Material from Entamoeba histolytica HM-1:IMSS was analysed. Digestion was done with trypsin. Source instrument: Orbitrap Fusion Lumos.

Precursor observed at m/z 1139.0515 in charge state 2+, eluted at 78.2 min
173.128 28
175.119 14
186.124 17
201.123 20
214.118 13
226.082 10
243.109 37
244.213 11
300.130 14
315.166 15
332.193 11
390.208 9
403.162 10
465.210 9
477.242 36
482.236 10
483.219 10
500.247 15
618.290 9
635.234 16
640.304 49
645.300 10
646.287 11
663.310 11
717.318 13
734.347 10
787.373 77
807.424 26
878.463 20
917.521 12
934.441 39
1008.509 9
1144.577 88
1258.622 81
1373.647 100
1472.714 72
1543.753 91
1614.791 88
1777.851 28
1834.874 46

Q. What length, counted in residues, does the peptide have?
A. Residues: 20.

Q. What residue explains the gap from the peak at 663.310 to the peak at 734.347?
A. The gap comes to 71.037. The residue that fits is alanine (A), residue mass 71.037.

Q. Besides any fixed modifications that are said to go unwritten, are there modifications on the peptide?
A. No, none.

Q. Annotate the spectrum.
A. 175.119 -> y1 +R | 390.208 -> y3 +NT | 477.242 -> y4 +S | 640.304 -> y5 +Y | 787.373 -> y6 +F | 934.441 -> y7 +F | 1144.577 -> y9 +PL | 1258.622 -> y10 +N | 1373.647 -> y11 +D | 1472.714 -> y12 +V | 1543.753 -> y13 +A | 1614.791 -> y14 +A | 1777.851 -> y15 +Y | 1834.874 -> y16 +G | 201.123 -> b2 +SL | 315.166 -> b3 +N | 500.247 -> b5 +QG | 663.310 -> b6 +Y | 734.347 -> b7 +A | 482.236 -> b5-H2O | 483.219 -> b5-NH3 | 645.300 -> b6-H2O | 646.287 -> b6-NH3 | 717.318 -> b7-NH3 | 173.128 -> a2 | 243.109 -> internal NQ | 300.130 -> internal NQG

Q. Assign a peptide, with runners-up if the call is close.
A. SLNQGYAAVDNPLFFYSNTR (firm, 99%)

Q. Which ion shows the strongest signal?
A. m/z: 1373.647 | Ion: y11 | Description: the last 11 residues (DNPLFFYSNTR), charge 1+

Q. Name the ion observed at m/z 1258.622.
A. m/z 1258.622 is due to y10, that is, the last 10 residues (NPLFFYSNTR), charge 1+.

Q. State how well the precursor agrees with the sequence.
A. The error is +1.0 ppm relative to the theoretical m/z of 1139.0504.

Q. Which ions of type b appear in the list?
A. b2, b3, b5, b6 and b7.